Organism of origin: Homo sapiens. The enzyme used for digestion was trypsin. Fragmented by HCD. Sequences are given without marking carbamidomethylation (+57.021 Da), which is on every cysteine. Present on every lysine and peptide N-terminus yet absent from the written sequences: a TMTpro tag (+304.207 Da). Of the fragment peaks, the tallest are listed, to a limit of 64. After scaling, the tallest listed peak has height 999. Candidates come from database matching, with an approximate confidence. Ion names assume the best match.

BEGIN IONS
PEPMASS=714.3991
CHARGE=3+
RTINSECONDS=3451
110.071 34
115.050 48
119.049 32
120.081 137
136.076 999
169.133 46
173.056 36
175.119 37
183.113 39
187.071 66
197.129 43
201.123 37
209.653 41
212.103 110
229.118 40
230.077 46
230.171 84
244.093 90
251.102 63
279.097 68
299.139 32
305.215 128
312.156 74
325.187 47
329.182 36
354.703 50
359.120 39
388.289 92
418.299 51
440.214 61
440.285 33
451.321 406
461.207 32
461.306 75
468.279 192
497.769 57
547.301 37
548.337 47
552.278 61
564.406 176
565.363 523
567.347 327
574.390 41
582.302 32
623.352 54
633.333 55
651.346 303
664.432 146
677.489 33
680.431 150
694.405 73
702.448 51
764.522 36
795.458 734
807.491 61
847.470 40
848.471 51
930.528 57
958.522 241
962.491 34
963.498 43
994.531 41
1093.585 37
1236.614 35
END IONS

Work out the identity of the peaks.
305.215 [whole tag], 312.156 [int. PVD], 440.214 [int. PVDQ], 451.321 [y1], 552.278 [b2], 564.406 [y2], 623.352 [a3], 633.333 [b3-H2O], 651.346 [b3], 677.489 [y3], 764.522 [y4], 795.458 [y12²⁺], 847.470 [b5], 962.491 [b6]

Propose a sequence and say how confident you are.
CSVPVDQASESLLK (99%)
Likely interfering peptide: YVIDYYDGGEVNK/3 at m/z 715.05, with 565.363 [y2], 567.347 [b2], 664.432 [y3], 680.431 [b3], 958.522 [b5], 1236.614 [b7]